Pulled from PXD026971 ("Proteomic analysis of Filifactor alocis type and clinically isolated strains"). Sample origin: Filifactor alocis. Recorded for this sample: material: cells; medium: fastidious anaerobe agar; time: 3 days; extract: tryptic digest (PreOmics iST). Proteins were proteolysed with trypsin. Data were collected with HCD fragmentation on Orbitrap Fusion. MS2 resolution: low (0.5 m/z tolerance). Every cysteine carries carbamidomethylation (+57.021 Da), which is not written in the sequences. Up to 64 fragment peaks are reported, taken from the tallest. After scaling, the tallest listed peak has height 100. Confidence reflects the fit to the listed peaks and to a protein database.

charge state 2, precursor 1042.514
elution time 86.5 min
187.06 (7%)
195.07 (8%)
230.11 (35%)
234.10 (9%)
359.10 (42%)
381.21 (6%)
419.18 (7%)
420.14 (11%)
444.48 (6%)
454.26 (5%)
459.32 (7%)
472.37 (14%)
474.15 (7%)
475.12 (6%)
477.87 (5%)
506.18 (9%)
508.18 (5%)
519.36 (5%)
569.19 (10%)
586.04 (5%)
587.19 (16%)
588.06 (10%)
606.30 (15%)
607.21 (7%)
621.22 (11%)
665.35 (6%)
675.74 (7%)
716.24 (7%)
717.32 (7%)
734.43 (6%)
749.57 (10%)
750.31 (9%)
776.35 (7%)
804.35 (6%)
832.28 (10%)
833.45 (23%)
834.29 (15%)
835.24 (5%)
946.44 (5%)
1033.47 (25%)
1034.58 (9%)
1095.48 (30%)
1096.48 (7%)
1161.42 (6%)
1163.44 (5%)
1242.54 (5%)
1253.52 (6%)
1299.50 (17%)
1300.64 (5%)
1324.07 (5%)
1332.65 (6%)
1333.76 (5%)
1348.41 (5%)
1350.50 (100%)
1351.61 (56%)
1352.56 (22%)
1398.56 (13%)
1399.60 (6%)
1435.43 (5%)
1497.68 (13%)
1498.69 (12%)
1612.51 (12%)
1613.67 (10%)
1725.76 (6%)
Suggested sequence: TQEIDFPGYSIGGLSVGESK
Probability correct: 99%
PTMs: none; Cleavages seen: 13 of 19; From protein: Queuine tRNA-ribosyltransferase (tgt, D6GTP4); Protein positions: 206-225; Species: Filifactor alocis
Peak identities:
b_2+: 230.11
y_2+: 234.10
b_3+: 359.10
y_4+: 420.14
b_4-H2O+: 454.26
b_4+: 472.37
y_11-H2O++: 508.18
y_5+: 519.36
b_5-H2O+: 569.19
b_5+: 587.19
y_6+: 606.30
y_6+ 13C: 607.21
y_14++: 675.74
b_6-H2O+: 716.24
b_6+: 734.43
y_15++: 749.57
y_8+: 776.35
y_9+: 833.45
y_9+ 13C: 834.29
y_10+: 946.44
y_13+: 1253.52
y_14-H2O+: 1332.65
y_14-H2O+ 13C: 1333.76
b_13-NH3+: 1348.41
y_14+: 1350.50
y_14+ 13C: 1351.61
y_15+: 1497.68
y_15+ 13C: 1498.69
y_17+: 1725.76